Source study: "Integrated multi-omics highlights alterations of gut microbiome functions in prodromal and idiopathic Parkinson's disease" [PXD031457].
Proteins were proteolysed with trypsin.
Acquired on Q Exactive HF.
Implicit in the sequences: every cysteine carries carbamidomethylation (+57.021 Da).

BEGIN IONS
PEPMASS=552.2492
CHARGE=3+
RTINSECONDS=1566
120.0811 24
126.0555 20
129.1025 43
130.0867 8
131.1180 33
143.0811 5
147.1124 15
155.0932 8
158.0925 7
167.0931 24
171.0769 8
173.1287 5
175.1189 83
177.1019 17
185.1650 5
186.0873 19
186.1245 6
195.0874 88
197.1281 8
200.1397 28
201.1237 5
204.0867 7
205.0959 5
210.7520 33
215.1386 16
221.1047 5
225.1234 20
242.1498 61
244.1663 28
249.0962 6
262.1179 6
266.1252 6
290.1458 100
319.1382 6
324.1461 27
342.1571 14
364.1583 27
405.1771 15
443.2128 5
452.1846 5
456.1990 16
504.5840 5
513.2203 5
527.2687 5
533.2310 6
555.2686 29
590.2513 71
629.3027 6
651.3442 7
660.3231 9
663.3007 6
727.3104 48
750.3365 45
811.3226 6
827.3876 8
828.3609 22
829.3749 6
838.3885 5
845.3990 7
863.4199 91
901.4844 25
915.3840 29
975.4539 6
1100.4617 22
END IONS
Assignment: HGFGGVGQSTHGQDDR, probability 99%
Formula: C67H99N25O25
Monoisotopic mass: 1653.7244 Da
Precursor mass error: +0.8 ppm
Explained intensity: 58%
Bond coverage: 12 of 15
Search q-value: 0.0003
Neutral mass: 1653.726 Da
Residues the ladder does not order: H1-G2, G7-Q8
Annotation:
ion	m/z
immonium F	120.08
y1-NH3+	158.09
a2+	167.09
y1+	175.12
internal GF-CO	177.10
internal GQ	186.09
b2+	195.09
internal GF	205.10
internal GFG	262.12
y2+	290.15
internal GFGG	319.14
b3-H2O+	324.15
b3+	342.16
y6++	364.16
y3+	405.18
b5+	456.20
y9-H2O++	513.22
a6+	527.27
y4+	533.23
b6+	555.27
y5+	590.25
y6+	727.31
y15-H2O++	750.34
y7-NH3+	811.32
b9+	827.39
y7+	828.36
y8+	915.38
y10+	1100.46